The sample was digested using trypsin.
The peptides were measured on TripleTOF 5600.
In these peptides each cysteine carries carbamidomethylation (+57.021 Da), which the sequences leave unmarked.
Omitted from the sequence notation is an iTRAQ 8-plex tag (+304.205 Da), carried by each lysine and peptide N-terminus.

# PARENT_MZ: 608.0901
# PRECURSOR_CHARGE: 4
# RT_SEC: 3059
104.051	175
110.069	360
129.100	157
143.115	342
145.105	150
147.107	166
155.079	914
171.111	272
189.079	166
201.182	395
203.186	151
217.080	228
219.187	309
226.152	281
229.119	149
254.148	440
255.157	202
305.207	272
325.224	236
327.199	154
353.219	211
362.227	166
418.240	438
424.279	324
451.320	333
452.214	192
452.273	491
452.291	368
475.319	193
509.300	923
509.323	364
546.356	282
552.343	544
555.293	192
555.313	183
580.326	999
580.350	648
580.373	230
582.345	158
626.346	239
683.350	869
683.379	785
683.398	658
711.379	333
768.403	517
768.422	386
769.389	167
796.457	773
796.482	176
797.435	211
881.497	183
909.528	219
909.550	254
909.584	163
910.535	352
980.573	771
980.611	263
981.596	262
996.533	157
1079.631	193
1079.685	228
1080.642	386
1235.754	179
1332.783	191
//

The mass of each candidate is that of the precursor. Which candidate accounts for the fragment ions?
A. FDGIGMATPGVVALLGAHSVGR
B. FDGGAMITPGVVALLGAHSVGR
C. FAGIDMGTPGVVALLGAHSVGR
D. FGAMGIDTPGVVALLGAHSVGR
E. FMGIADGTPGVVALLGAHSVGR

Candidate D, FGAMGIDTPGVVALLGAHSVGR. The number of matched b and y ions is 10 for A, 10 for B, 11 for C, 15 for D and 10 for E.

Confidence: near certain
Ions assigned: 418.240 is y4; 555.293 is y5; 626.346 is y6; 683.350 is y7; 796.457 is y8; 909.528 is y9; 980.573 is y10; 1079.631 is y11; 1332.783 is y14; 452.273 is b1; 509.300 is b2; 580.350 is b3; 711.379 is b4; 768.403 is b5; 881.497 is b6; 424.279 is a1; 552.343 is a3; 353.219 is int PGVV; 104.051 is immonium M; 110.069 is immonium H